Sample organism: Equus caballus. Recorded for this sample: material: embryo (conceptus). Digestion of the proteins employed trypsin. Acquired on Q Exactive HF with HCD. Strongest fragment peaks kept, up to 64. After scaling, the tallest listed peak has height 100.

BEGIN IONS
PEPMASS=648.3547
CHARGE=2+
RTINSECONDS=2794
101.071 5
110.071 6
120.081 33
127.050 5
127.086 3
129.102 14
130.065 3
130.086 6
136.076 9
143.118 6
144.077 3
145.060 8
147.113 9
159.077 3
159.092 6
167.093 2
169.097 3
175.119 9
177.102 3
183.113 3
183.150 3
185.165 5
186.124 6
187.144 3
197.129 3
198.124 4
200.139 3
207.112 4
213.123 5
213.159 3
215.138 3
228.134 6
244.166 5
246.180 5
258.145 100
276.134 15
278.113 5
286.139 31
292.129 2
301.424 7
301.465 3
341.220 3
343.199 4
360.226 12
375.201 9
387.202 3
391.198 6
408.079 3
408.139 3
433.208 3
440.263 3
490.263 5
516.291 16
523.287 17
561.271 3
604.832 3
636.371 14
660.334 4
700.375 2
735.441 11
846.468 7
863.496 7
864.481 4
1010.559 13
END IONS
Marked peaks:
y1 147.113
y2 246.180
y3 360.226
y4 523.287
y5 636.371
y6 735.441
y7 863.496
y8 1010.559
b2 286.139
b3 433.208
b4 561.271
b5 660.334
y1-H2O 129.102
y1-NH3 130.086
y3-NH3 343.199
y7-NH3 846.468
a1 145.060
a2 258.145
int(VI-CO) 185.165
int(QV-CO) 200.139
int(VI) 213.159
int(QV) 228.134
int(FQ) 276.134
int(YN) 278.113
int(QVI) 341.220
int(FQV) 375.201
int(IYN) 391.198
int(VIYN) 490.263
immonium Q 101.071
immonium F 120.081
immonium Y 136.076
Sequences that fit:
#1 [Carbamidomethyl]-DLFQVIYNVK, tentative, 45%
#2 D[Carbamidomethyl]LFQVIYNVK, speculative, 25%
The doubt is over which residue is modified.
Neutral mass: 1294.695 Da